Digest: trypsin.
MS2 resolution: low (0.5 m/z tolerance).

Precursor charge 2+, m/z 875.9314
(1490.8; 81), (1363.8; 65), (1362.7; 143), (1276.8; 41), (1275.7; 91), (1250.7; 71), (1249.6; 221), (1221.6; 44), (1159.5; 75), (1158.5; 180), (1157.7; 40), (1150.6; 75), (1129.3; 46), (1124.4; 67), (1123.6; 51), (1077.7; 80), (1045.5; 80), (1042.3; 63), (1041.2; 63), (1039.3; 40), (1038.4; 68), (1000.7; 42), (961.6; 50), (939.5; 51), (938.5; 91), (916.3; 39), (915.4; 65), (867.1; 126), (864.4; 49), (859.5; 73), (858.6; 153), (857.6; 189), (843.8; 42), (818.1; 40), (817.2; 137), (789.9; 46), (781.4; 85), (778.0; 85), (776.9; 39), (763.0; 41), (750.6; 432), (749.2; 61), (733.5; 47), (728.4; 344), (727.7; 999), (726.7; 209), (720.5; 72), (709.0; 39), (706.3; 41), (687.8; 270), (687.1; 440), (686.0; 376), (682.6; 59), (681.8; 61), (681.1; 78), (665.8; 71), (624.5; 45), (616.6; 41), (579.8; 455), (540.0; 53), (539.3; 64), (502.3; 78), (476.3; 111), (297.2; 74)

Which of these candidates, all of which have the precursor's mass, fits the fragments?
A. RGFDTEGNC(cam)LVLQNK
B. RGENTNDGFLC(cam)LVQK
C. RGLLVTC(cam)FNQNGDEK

It's A: RGFDTEGNC(cam)LVLQNK. Matches (b and y ions) = 11 for A, 1 for B and 3 for C.

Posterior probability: 99%
Ion assignments: 502.3: y4, 1045.5: y9, 1275.7: y11, 476.3: b4, 706.3: b6, 1150.6: b10, 1249.6: b11, 1362.7: b12, 1490.8: b13, 857.6: y7-NH3, 1157.7: y10-NH3, 687.1: y12-H2O++, 1221.6: a11, 867.1: precursor-H2O++, 1250.7: b11 13C, 1276.8: y11 13C, 1363.8: b12 13C